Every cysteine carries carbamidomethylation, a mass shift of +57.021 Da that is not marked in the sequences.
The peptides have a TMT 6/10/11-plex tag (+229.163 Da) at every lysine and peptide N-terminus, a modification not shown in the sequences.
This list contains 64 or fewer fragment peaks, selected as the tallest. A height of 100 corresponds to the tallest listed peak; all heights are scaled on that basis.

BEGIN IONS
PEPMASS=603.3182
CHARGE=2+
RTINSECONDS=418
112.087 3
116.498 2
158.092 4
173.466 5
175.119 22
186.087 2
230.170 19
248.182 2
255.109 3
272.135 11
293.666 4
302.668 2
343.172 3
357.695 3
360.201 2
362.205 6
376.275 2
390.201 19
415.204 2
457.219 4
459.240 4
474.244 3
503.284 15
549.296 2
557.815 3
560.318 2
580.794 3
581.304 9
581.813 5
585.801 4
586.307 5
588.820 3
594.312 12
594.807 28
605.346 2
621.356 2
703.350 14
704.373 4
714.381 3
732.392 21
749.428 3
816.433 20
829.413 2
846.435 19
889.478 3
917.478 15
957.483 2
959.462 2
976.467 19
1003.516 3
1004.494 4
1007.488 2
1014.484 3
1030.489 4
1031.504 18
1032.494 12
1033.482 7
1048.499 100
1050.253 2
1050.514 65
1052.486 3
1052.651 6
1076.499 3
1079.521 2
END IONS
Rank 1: CLTQNANR, confident
Calculated monoisotopic mass: 1204.6185 Da | Error: +2.7 ppm | Protein: non-specific serine/threonine protein kinase (CHLRE_05g232750v5, Q6UPR2) | Residues: 241-248 | Protein's organism: Chlamydomonas reinhardtii | Neutral mass: 1204.622 Da | Order not shown by the fragments: T3-Q4
Identified fragments: immonium R-NH3 at 112.087; y1-NH3 at 158.092; y1 at 175.119; internal NA at 186.087; whole tag at 230.170; y2-NH3 at 272.135; y3-NH3 at 343.172; y3 at 360.201; a1 at 362.205; b1 at 390.201; y4-NH3 at 457.219; y4 at 474.244; b2 at 503.284; precursor-H2O++ at 594.312; precursor-NH3++ at 594.807; y6 at 703.350; b4-H2O at 714.381; b4 at 732.392; y7 at 816.433; b5-NH3 at 829.413; b5 at 846.435; a6 at 889.478; b6 at 917.478; a7 at 1003.516; b7-NH3 at 1014.484; b7 at 1031.504

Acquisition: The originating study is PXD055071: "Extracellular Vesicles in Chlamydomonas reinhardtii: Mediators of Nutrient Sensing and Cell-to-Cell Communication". This one is from Chlamydomonas reinhardtii. The study examines extracellular vesicles released by the green microalga Chlamydomonas reinhardtii at different growth stages and under nitrogen depletion. EV proteomes were compared across logarithmic growth, nitrogen depletion and plateau (stationary) stage cultures, each in triplicate. The sample: material: extracellular vesicles from culture medium. Proteolysis: trypsin. Mass spectrometer Orbitrap Fusion, fragmentation HCD.